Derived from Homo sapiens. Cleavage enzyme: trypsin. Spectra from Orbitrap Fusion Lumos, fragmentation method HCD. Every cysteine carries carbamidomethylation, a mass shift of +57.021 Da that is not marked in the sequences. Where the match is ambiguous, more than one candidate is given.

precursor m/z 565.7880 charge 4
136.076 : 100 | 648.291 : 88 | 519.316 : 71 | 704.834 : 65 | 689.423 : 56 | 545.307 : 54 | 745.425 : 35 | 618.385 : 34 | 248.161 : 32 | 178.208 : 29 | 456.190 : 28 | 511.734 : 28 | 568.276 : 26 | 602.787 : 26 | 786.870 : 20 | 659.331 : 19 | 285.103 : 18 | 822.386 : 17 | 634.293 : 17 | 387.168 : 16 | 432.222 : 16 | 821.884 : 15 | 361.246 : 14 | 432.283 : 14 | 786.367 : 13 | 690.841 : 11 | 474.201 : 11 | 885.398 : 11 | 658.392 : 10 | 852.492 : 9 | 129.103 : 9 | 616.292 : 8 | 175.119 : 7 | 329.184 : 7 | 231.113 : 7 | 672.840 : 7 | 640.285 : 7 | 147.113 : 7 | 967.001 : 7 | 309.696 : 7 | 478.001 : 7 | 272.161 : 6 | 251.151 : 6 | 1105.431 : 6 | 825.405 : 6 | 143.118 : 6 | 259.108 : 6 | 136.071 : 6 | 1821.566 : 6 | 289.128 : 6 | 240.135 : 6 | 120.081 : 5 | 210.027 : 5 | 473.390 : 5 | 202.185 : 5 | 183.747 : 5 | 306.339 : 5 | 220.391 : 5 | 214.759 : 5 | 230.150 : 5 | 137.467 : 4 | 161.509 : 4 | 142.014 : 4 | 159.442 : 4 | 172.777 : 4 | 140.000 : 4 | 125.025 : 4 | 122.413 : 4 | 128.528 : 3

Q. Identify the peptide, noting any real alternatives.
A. HM(ox)IADGMIHLCIYAVSAITK
ID confidence: 98%

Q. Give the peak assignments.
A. 147.113 = y1 +K, 248.161 = y2 +T, 361.246 = y3 +I, 432.283 = y4 +A, 519.316 = y5 +S, 618.385 = y6 +V, 309.696 = y6^2, 689.423 = y7 +A, 852.492 = y8 +Y, 285.103 = b2 +HM(ox), 885.398 = b8, 511.734 = b9^2 +H, 568.276 = b10^2 +L, 648.291 = b11^2 +C, 704.834 = b12^2 +I, 786.367 = b13^2 +Y, 821.884 = b14^2 +A, 129.103 = y1-H2O, 230.150 = y2-H2O, 251.151 = int IH, 272.161 = int SAI, 329.184 = int AVSA, 136.076 = immonium Y, 786.870 = b13^2 13C, 822.386 = b14^2 13C